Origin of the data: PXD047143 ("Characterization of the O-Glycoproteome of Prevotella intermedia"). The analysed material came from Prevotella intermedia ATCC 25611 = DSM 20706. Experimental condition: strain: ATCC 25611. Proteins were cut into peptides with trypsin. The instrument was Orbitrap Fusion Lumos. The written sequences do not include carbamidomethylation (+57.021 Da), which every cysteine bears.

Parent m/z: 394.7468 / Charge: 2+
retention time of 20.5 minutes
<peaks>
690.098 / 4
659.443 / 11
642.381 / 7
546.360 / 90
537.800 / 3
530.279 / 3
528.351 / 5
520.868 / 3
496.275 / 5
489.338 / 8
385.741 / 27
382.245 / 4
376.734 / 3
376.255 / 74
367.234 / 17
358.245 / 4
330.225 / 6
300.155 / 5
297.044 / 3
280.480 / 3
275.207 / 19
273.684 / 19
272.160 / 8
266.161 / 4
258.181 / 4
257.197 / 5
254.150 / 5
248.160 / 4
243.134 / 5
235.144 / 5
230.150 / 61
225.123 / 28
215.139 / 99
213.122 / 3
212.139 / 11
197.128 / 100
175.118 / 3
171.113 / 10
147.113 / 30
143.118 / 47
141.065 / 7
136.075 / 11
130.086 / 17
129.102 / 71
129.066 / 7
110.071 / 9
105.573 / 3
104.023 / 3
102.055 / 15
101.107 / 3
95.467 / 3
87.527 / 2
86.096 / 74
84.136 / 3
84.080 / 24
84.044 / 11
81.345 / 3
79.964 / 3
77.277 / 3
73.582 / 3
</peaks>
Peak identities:
215.139	a(2)
546.360	y(5)
376.255	y(3)
86.096	imm L/I
129.102	y(1)-H2O
230.150	int TK
143.118	int LG-CO
147.113	y(1)
225.123	b(2)-H2O
385.741	parent-H2O++
84.080	imm K-NH3
273.684	y(5)++
275.207	y(2)
130.086	y(1)-NH3
102.055	a(1)
212.139	int TK-H2O
84.044	imm E-H2O
659.443	y(6)
171.113	int LG
489.338	y(4)
272.160	a(3)
642.381	b(6)
330.225	y(6)++
257.197	y(2)-H2O
243.134	b(2)
496.275	b(5)-H2O
528.351	y(5)-H2O
300.155	b(3)
358.245	y(3)-H2O
258.181	y(2)-NH3
101.107	imm K
Proposed sequence: ELGITKK
Probability: 0.99
Modifications: none; Monoisotopic mass: 787.4804 Da; Precursor error: -1.7 ppm; Intensity explained: 78%; Cleavages seen: 6 of 6; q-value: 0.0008; Neutral mass: 787.479 Da; Order not shown by the fragments: none